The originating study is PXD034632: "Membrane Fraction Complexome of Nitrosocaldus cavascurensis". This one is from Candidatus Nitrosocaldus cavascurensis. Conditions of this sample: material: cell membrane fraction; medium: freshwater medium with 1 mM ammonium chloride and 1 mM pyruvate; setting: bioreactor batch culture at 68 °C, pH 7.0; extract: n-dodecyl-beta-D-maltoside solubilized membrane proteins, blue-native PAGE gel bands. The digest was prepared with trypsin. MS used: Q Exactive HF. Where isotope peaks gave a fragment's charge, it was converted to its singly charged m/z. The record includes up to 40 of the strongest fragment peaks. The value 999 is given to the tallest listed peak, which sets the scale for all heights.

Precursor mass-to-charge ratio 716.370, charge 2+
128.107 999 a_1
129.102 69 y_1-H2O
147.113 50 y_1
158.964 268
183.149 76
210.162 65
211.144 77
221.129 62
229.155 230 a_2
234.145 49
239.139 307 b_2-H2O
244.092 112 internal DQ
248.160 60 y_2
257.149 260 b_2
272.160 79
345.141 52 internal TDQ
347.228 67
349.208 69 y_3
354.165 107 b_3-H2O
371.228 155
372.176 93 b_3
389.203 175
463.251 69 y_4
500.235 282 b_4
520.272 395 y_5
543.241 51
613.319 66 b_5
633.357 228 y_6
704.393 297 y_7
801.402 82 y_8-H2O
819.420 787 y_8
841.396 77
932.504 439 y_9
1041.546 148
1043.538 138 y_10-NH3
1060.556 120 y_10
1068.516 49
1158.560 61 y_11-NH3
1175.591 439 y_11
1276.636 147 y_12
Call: [Acetyl]-ITDQIDAIGNTTK (80%)
Observed mass: 1430.725 Da